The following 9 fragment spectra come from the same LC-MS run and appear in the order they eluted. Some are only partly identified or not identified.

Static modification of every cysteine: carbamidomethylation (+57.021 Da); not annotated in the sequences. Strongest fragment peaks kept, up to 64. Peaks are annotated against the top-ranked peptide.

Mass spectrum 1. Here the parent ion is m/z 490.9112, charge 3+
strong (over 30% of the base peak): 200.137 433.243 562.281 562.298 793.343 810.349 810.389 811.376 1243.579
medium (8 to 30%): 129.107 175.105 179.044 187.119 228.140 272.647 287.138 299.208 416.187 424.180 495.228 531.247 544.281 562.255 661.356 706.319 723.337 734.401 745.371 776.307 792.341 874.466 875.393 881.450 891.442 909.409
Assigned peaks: [(562.281, "y5"), (1243.579, "y12"), (200.137, "a2"), (433.243, "y4"), (793.343, "b8-NH3"), (810.389, "b8"), (544.281, "y5-H2O"), (723.337, "b7"), (891.442, "b9-H2O"), (661.356, "y6"), (706.319, "b7-NH3"), (495.228, "y10-H2O 2+"), (287.138, "internal-SAQ"), (299.208, "a3")]
Candidate peptides:
1. NLVHGSDSVESAQK	0.90
Mods: none; Formula: C60H99N19O24; Calculated monoisotopic mass: 1469.7110 Da; Matched intensity: 53%; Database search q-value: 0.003; Neutral mass: 1469.712 Da

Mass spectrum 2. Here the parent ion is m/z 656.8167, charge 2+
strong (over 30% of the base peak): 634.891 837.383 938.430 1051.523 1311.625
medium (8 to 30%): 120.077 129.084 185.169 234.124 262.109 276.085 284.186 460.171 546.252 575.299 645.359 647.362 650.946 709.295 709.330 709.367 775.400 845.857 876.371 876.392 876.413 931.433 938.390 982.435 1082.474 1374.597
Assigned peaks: [(837.383, "y7"), (938.430, "y8"), (1051.523, "y9"), (234.124, "a2"), (709.330, "y6")]
Candidate peptides:
1. NFITQGAYENR	0.90
Mods: none; Formula: C57H85N17O19; Calculated monoisotopic mass: 1311.6208 Da; Matched intensity: 30%; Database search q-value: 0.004; Neutral mass: 1311.619 Da

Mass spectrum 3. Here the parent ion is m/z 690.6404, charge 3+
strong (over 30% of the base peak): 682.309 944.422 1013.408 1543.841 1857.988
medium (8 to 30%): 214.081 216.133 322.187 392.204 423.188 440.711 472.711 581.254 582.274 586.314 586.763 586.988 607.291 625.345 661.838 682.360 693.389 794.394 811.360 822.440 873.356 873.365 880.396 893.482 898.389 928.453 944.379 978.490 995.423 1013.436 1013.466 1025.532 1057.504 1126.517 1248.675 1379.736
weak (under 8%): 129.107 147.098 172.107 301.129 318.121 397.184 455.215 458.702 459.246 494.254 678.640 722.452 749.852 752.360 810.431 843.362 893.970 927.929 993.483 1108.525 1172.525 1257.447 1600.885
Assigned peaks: [(1013.408, "y9"), (682.309, "y6"), (944.422, "b9"), (472.711, "b9 2+"), (1126.517, "y10"), (1057.504, "b10"), (811.360, "y7"), (873.365, "b8"), (898.389, "y8"), (586.763, "b11 2+"), (322.187, "y2"), (880.396, "y8-H2O"), (995.423, "y9-H2O"), (1172.525, "b11"), (1108.525, "b11-CH4SO"), (397.184, "b4")]
Candidate peptides:
1. TTGHSLM(+15.99)EAIDSETSGDFR	0.90
Mods: oxidation on M7; Formula: C84H132N24O35S; Calculated monoisotopic mass: 2068.9008 Da; Matched intensity: 33%; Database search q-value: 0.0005; Neutral mass: 2068.899 Da

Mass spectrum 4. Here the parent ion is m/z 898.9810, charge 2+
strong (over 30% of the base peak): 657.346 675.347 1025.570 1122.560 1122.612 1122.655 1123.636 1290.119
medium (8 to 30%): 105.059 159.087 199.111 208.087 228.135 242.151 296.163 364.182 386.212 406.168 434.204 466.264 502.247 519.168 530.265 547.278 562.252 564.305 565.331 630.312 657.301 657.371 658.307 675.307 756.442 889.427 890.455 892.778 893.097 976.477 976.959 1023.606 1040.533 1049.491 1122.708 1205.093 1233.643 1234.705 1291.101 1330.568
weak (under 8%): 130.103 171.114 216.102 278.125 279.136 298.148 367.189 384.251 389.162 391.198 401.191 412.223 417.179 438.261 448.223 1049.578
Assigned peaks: [(1122.612, "y12"), (657.346, "y7"), (1025.570, "y11"), (675.347, "b6"), (547.278, "b5"), (658.307, "b6-NH3"), (466.264, "internal-PPTAV"), (1233.643, "y13-NH3"), (530.265, "b5-NH3"), (406.168, "internal-NYQ"), (890.455, "precursor-NH3 2+"), (391.198, "internal-INY")]
Candidate peptides:
1. VGINYQPPTAVPGGDLAK	0.60
2. none of these	0.40
Neutral mass: 1795.947 Da

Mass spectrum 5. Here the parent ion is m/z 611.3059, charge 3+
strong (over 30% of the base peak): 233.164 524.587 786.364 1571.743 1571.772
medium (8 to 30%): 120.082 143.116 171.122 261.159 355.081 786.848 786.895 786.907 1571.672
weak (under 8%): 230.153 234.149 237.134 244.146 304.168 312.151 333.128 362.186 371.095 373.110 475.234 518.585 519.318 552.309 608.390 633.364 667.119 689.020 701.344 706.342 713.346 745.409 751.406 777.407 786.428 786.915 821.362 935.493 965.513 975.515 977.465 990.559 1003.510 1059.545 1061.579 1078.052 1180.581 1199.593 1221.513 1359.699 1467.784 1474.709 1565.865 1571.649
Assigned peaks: no ion series assigned
Candidate peptides: no confident match
Neutral mass: 1830.896 Da

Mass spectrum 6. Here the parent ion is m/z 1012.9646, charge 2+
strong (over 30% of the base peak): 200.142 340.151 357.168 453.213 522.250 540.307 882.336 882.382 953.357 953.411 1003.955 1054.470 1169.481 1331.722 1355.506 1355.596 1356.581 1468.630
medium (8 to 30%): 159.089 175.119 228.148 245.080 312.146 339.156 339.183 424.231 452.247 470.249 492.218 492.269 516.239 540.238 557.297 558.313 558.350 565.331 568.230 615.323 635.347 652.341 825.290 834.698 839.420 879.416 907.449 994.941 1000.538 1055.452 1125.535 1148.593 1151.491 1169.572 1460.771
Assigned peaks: [(1169.481, "y10"), (1468.630, "y12"), (453.213, "y3"), (1003.955, "precursor-H2O 2+"), (882.382, "y7"), (953.411, "y8"), (1054.470, "y9"), (200.142, "a2"), (340.151, "b3-NH3"), (557.297, "b5"), (839.420, "b7-NH3"), (175.119, "y1"), (568.230, "y4"), (159.089, "immonium W"), (452.247, "b4-H2O")]
Candidate peptides:
1. QVELSLWDTAGQEDYDR	0.75
2. none of these	0.25
Neutral mass: 2023.915 Da

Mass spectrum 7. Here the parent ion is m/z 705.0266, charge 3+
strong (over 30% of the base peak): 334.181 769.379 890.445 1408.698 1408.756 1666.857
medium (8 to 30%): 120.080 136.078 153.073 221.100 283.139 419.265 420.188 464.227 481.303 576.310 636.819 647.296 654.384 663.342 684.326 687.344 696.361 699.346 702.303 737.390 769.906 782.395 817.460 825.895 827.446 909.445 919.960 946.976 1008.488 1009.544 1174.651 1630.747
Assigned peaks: [(769.379, "y14 2+"), (890.445, "y16 2+"), (334.181, "b3"), (782.395, "y7"), (136.078, "immonium Y"), (684.326, "y12 2+"), (699.346, "precursor-NH3 3+"), (576.310, "b5"), (946.976, "y17 2+"), (919.960, "b17 2+")]
Candidate peptides:
1. YGILEGLM(+15.99)TTVHAYTATQK	0.90
Mods: oxidation on M8; Formula: C94H149N23O30S; Calculated monoisotopic mass: 2112.0561 Da; Matched intensity: 30%; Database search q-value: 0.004; Neutral mass: 2112.058 Da

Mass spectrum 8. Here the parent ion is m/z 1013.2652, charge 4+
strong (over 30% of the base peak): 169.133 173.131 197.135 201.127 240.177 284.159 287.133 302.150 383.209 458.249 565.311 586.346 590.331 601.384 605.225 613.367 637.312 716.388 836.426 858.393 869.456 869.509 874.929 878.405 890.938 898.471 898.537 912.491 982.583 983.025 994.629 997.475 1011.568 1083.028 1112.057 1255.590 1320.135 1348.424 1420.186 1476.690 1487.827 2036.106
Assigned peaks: [(1420.186, "y26 2+"), (1255.590, "y22 2+"), (458.249, "y3"), (586.346, "y4"), (173.131, "a2"), (201.127, "b2"), (890.938, "y15 2+"), (1476.690, "y27 2+"), (284.159, "internal-PVS"), (983.025, "y17 2+")]
Candidate peptides:
1. TVPVSVPGITFLSGGQSEEEAAINLSAINCVEGHKPWR	0.60
2. none of these	0.40
Neutral mass: 4049.032 Da

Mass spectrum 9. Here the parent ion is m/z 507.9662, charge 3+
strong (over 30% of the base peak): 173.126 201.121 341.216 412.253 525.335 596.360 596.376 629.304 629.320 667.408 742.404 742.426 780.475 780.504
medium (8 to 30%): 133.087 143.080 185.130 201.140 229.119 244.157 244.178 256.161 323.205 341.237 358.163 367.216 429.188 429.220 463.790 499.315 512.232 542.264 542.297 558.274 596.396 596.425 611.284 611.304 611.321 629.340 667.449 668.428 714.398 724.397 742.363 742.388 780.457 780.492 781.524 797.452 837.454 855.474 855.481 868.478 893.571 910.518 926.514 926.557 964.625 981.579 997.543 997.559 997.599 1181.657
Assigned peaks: [(667.408, "y7"), (341.216, "y3"), (596.376, "y6"), (412.253, "y4"), (525.335, "y5"), (742.404, "b7"), (173.126, "a2"), (629.320, "b6"), (201.121, "b2"), (855.481, "b8"), (724.397, "b7-H2O"), (926.514, "b9"), (611.304, "b6-H2O"), (893.571, "y9"), (997.559, "b10"), (780.492, "y8"), (714.398, "a7"), (837.454, "b8-H2O"), (964.625, "y10"), (323.205, "y3-H2O"), (558.274, "b5"), (1181.657, "b12"), (143.080, "internal-AA"), (229.119, "internal-LD"), (256.161, "internal-IAA")]
Candidate peptides:
1. TVLDEAIIAALAPPK	0.99
Mods: none; Formula: C70H120N16O21; Calculated monoisotopic mass: 1520.8814 Da; Matched intensity: 55%; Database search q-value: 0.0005; Neutral mass: 1520.877 Da

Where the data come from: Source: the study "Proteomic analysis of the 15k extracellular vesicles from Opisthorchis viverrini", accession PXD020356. Species sampled: Opisthorchis viverrini. The study characterises the proteome of the larger extracellular vesicles (microvesicles pelleting at 15,000 g) released by the liver fluke Opisthorchis viverrini. Vesicles were split into surface-exposed peptides, luminal cargo and membrane-associated proteins, and each fraction was analysed by LC-MS/MS. Sample details: material: extracellular vesicles pelleting at 15,000 g (microvesicles); extract: EV cargo (luminal) proteins. Protease for the digest: trypsin. Instrument | TripleTOF 6600.